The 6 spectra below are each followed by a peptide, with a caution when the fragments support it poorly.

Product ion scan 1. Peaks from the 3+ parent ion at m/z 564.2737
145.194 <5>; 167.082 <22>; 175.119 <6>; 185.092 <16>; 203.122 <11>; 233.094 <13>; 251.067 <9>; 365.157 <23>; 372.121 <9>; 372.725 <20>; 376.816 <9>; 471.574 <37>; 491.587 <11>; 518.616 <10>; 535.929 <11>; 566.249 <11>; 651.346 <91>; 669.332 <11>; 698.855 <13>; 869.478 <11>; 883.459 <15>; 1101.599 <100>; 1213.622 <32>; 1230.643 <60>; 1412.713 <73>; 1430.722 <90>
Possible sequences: {"EMEAELEDE(me)RK(me)QR": "55%", "EMEAELEDER(me)K(me)QR": "20%", "EMEAELEDE(me)R(me)KQR": "5%"}
Interpreted peaks under the best match: 175.119 y1, 233.094 a2, 372.121 b3-H2O, 372.725 y5^2, 651.346 y10^2, 1101.599 y8, 1213.622 y9-NH3, 1230.643 y9, 1412.713 y11-H2O, 1430.722 y11

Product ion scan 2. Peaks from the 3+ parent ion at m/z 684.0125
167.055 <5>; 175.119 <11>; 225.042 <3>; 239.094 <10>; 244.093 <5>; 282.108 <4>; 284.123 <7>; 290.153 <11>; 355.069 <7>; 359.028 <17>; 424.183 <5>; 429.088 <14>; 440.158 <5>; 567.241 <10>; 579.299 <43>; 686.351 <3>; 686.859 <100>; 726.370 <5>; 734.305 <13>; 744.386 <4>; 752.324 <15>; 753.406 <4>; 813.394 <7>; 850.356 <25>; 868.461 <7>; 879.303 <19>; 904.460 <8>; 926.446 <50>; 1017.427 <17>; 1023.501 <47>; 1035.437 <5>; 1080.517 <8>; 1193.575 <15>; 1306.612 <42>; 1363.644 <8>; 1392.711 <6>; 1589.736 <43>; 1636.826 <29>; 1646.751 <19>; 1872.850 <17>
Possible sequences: {"DQAVMISGESGAGK(me)TEATKR": "15%", "DQAVMISGESGAGKTEATK(me)R": "15%", "DQAVMISGE(me)SGAGKTEATKR": "5%", "DQAVMISGESGAGKTE(me)ATKR": "5%"}
Interpreted peaks under the best match: 175.119 y1, 244.093 b2, 744.386 y15-H2O^2, 753.406 y15^2, 868.461 y17^2, 1392.711 y14, 1636.826 y16, 1646.751 b17

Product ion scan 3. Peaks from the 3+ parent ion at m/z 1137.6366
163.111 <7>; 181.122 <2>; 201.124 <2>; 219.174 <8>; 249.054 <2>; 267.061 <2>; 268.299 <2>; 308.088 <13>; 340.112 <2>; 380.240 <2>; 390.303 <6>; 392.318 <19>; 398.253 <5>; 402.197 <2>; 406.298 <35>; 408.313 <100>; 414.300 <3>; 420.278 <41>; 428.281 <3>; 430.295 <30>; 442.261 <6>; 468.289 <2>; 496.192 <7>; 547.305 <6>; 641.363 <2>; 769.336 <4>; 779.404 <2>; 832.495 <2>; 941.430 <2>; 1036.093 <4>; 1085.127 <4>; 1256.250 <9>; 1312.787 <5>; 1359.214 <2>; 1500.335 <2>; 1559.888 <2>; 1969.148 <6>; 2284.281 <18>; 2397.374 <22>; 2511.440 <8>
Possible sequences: none found

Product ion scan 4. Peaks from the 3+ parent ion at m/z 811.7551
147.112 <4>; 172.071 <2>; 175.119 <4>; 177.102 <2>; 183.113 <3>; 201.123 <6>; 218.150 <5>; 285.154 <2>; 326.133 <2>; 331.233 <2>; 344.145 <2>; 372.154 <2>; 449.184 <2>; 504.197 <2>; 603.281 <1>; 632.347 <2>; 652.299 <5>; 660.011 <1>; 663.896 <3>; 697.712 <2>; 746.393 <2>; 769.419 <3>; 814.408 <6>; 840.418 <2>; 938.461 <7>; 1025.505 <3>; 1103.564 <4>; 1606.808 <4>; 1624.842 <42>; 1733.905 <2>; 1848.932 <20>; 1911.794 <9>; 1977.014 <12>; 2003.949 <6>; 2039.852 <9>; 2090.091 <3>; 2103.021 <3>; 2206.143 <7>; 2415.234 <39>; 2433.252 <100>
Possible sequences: {"EVDLKDYEDQQK(me)QLEQVIAK": "55%", "EVDLKDYEDQQKQLE(me)QVIAK": "20%"}
Interpreted peaks under the best match: 147.112 y1, 201.123 a2, 218.150 y2, 326.133 b3-H2O, 331.233 y3, 344.145 b3, 372.154 internal DQQ, 663.896 y11^2, 1733.905 y14, 1848.932 y15, 1977.014 y16, 2003.949 b16, 2103.021 b17, 2433.252 parent

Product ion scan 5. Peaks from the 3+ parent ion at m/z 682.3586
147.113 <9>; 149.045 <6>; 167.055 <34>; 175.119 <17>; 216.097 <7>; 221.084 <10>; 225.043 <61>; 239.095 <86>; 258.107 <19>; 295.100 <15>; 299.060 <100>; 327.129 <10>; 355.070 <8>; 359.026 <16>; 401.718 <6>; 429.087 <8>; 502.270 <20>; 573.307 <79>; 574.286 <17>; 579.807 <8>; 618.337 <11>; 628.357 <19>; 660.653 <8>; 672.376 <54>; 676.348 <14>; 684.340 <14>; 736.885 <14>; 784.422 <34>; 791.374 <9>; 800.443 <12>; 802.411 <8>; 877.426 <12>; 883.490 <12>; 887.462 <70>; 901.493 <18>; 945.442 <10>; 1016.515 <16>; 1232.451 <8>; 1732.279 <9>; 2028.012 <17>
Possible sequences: not identified

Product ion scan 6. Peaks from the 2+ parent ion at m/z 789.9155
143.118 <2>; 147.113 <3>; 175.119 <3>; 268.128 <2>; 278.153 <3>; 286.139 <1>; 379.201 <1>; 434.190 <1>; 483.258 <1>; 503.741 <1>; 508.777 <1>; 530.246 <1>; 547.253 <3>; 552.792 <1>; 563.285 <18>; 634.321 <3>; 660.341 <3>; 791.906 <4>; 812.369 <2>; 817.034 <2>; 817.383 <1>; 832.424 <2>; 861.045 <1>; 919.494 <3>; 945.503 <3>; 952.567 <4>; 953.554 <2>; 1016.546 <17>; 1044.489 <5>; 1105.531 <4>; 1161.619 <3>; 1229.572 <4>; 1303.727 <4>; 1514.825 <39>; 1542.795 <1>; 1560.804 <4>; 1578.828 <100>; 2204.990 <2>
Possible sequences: {"M(ox)QK(me)EITALAPSTMK": "90%"}
Interpreted peaks: 147.113 y1, 268.128 internal PST-H2O, 278.153 y2, 286.139 internal PST, 379.201 y3, 483.258 b4-CH4SO, 508.777 b9^2, 547.253 b4, 563.285 y5, 634.321 y6, 660.341 b5, 832.424 b7, 919.494 y9, 945.503 b8, 1016.546 b9, 1161.619 y11, 1303.727 y12, 1578.828 parent

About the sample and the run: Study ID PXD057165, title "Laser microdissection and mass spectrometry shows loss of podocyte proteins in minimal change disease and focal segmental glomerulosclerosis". The sample originates from Homo sapiens. The digestion used trypsin. These spectra were measured on Q Exactive.